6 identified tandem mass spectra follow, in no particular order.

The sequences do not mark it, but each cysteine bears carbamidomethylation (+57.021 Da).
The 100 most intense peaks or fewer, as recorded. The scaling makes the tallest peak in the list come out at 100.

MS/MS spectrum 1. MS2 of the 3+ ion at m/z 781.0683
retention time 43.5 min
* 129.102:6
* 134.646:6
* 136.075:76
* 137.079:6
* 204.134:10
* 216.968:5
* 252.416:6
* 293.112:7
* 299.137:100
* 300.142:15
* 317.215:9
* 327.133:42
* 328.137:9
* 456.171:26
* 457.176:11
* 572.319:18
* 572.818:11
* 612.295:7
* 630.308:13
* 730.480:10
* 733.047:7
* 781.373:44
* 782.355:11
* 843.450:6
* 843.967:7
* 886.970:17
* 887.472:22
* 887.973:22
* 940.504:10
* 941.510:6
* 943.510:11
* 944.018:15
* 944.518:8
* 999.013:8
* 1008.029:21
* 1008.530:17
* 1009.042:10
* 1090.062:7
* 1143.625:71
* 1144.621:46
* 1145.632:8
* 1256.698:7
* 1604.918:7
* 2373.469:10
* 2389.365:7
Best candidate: YYELSATEQLPNSDKLTALGK (highly likely)
Elemental formula: C104H165N25O36
Theoretical neutral mass: 2340.1849 Da
Error: -0.8 ppm
Fragment matches: 129.102 -> y1-H2O, 136.075 -> imm. Y, 137.079 -> imm. Y isotope, 204.134 -> y2, 293.112 -> internal-YE, 299.137 -> a2, 300.142 -> a2 isotope, 317.215 -> y3, 327.133 -> b2, 328.137 -> b2 isotope, 456.171 -> b3, 457.176 -> b3 isotope, 572.319 -> y11++, 572.818 -> y11++ isotope, 730.480 -> y7, 843.450 -> y16++, 886.970 -> y17++, 887.472 -> y17++ isotope, 887.973 -> y17++ 2nd isotope, 943.510 -> y18++, 944.018 -> y18++ isotope, 944.518 -> y18++ 2nd isotope, 999.013 -> y19-H2O++, 1008.029 -> y19++, 1008.530 -> y19++ isotope, 1143.625 -> y11, 1144.621 -> y11 isotope, 1145.632 -> y11 2nd isotope, 1256.698 -> y12

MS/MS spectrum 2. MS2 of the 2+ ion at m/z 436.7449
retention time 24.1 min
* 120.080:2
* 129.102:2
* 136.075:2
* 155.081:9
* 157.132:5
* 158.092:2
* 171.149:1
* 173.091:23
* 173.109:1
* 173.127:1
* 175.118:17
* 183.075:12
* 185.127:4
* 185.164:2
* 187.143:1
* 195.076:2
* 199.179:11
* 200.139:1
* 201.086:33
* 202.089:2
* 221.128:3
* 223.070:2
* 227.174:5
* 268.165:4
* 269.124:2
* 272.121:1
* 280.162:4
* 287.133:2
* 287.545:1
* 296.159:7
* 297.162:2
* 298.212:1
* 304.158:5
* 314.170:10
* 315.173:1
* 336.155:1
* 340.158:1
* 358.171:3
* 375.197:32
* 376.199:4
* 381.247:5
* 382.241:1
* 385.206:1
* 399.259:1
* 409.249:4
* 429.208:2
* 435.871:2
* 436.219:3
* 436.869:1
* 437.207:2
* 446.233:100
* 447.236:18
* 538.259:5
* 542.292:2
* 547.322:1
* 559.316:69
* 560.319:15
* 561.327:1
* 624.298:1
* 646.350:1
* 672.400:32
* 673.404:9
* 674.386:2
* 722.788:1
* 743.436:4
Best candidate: EALLAAER (almost certain)
Elemental formula: C37H65N11O13
Theoretical neutral mass: 871.4763 Da
Error: -1.2 ppm
Fragment matches: 157.132 -> internal-AL-CO, 158.092 -> y1-NH3, 173.091 -> a2, 175.118 -> y1, 183.075 -> b2-H2O, 185.127 -> internal-AL, 199.179 -> internal-LL-CO, 201.086 -> b2, 202.089 -> b2 isotope, 227.174 -> internal-LL, 272.121 -> internal-AAE, 280.162 -> y5++, 287.133 -> y2-NH3, 296.159 -> b3-H2O, 297.162 -> b3-H2O isotope, 298.212 -> internal-ALL, 304.158 -> y2, 314.170 -> b3, 315.173 -> b3 isotope, 358.171 -> y3-NH3, 375.197 -> y3, 376.199 -> y3 isotope, 385.206 -> internal-LAAE, 429.208 -> y4-NH3, 446.233 -> y4, 447.236 -> y4 isotope, 542.292 -> y5-NH3, 559.316 -> y5, 560.319 -> y5 isotope, 561.327 -> y5 2nd isotope, 672.400 -> y6, 673.404 -> y6 isotope, 743.436 -> y7

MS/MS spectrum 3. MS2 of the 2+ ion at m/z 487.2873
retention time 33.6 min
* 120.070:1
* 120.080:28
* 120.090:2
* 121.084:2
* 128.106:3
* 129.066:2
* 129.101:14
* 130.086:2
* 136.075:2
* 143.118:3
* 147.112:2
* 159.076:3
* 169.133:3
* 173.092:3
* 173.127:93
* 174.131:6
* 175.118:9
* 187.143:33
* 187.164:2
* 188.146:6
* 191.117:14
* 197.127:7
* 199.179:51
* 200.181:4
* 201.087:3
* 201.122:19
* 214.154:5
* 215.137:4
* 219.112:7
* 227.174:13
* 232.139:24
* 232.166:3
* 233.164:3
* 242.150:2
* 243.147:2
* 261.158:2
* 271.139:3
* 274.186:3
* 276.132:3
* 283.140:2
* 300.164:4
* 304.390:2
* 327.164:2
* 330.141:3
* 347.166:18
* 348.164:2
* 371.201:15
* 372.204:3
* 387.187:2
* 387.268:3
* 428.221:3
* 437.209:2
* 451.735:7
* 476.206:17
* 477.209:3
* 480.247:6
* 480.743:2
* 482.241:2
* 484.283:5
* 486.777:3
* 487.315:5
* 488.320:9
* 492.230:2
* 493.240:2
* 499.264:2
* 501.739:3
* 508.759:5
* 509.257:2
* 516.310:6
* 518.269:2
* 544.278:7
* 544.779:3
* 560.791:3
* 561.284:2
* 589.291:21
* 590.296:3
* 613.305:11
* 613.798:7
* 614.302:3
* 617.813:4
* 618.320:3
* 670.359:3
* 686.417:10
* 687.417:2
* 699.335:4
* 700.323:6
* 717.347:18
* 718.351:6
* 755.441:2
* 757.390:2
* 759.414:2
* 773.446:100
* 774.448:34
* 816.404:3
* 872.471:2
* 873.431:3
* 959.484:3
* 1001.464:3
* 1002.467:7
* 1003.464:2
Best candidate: TVSGLEIVR (almost certain)
Elemental formula: C42H76N12O14
Theoretical neutral mass: 972.5604 Da
Error: -0.4 ppm
Fragment matches: 173.127 -> a2, 174.131 -> a2 isotope, 175.118 -> y1, 201.122 -> b2, 274.186 -> y2, 327.164 -> b4-H2O, 387.187 -> internal-SGLE, 387.268 -> y3, 516.310 -> y4, 686.417 -> y6, 687.417 -> y6 isotope, 755.441 -> y7-H2O, 773.446 -> y7, 774.448 -> y7 isotope

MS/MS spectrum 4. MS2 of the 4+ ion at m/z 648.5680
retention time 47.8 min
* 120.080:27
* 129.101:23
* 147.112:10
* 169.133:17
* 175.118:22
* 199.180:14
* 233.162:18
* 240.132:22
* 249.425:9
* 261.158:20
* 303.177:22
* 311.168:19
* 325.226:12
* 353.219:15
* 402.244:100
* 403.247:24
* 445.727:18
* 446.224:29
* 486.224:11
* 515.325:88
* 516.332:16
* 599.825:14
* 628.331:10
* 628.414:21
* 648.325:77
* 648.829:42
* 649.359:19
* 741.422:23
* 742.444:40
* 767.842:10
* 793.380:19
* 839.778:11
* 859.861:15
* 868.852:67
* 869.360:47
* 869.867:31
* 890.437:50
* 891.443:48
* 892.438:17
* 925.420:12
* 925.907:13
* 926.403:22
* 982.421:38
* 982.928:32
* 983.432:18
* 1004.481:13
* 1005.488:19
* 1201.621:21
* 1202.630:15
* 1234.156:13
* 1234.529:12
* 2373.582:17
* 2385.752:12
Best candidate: KEEM(+15.99)SEEDQKLEEDLNLLVQR (highly likely)
Elemental formula: C107H179N29O43S
Theoretical neutral mass: 2590.2432 Da
Error: -0.1 ppm
Fragment matches: 175.118 -> y1, 240.132 -> b2-H2O, 303.177 -> y2, 402.244 -> y3, 403.247 -> y3 isotope, 515.325 -> y4, 516.332 -> y4 isotope, 628.414 -> y5, 742.444 -> y6, 859.861 -> b14-H2O++, 868.852 -> b14++, 869.360 -> b14++ isotope, 869.867 -> b14++ 2nd isotope, 925.420 -> b15++, 982.421 -> b16++, 982.928 -> b16++ isotope, 983.432 -> b16++ 2nd isotope

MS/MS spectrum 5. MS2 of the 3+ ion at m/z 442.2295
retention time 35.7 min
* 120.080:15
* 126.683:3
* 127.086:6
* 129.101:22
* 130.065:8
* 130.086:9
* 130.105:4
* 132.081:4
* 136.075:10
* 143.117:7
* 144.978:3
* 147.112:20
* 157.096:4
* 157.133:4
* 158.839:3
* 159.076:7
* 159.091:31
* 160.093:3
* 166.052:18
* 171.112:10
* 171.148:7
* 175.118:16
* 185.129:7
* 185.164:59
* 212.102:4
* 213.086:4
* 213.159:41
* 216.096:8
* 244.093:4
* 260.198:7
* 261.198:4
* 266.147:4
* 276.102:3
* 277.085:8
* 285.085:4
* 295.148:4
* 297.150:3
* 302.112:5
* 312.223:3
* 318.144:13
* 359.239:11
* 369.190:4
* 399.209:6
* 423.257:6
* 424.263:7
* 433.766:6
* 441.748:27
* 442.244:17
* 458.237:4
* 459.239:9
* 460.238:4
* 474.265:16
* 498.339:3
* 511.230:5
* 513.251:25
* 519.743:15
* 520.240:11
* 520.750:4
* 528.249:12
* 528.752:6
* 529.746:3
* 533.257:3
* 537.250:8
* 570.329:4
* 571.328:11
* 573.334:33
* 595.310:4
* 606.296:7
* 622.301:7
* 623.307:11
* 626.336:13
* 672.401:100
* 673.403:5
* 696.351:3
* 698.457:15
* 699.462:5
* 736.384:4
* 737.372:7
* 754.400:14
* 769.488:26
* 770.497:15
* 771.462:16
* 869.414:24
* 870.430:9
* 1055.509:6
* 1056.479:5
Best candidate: LGVWDQINSHR (almost certain)
Elemental formula: C58H89N19O17
Theoretical neutral mass: 1323.6684 Da
Error: -1.3 ppm
Fragment matches: 143.117 -> a2, 159.091 -> imm. W, 160.093 -> imm. W isotope, 171.112 -> b2, 175.118 -> y1, 295.148 -> y2-NH3, 369.190 -> y6-NH3++, 399.209 -> y3, 513.251 -> y4, 519.743 -> y8-NH3++, 520.240 -> y8-NH3++ isotope, 528.249 -> y8++, 528.752 -> y8++ isotope, 606.296 -> y10++, 626.336 -> y5, 736.384 -> y6-H2O, 737.372 -> y6-NH3, 754.400 -> y6, 869.414 -> y7, 1055.509 -> y8

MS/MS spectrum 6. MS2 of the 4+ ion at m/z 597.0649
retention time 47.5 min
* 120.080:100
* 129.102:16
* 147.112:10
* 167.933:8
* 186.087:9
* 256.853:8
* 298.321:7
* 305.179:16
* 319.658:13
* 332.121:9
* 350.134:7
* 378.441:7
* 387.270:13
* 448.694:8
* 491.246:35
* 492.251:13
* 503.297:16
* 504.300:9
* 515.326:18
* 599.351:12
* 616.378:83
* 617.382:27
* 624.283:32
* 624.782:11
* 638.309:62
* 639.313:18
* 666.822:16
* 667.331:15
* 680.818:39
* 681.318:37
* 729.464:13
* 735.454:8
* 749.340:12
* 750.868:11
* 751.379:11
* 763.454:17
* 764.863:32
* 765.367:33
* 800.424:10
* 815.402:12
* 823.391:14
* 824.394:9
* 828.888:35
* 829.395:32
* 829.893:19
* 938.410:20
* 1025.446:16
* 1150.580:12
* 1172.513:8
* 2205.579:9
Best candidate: FRDEWNRENLPAQLTQIVR (highly likely)
Elemental formula: C105H165N33O31
Theoretical neutral mass: 2384.2349 Da
Error: -1.9 ppm
Fragment matches: 120.080 -> imm. F, 387.270 -> y3, 515.326 -> y4, 599.351 -> y5-NH3, 616.378 -> y5, 617.382 -> y5 isotope, 624.283 -> b9++, 624.782 -> b9++ isotope, 680.818 -> b10++, 681.318 -> b10++ isotope, 729.464 -> y6, 764.863 -> b12++, 765.367 -> b12++ isotope, 828.888 -> b13++, 829.395 -> b13++ isotope, 829.893 -> b13++ 2nd isotope

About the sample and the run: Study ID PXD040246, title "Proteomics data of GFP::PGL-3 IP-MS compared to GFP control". Organism: Caenorhabditis elegans. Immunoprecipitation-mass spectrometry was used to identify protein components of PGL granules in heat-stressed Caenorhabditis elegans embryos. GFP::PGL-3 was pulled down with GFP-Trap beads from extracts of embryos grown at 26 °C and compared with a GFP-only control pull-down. Conditions of this sample: material: embryos; treatment: heat stress (26 °C); extract: GFP-Trap immunoprecipitation. Digestion: trypsin. Acquisition details: instrument Orbitrap Exploris 480, fragmentation HCD.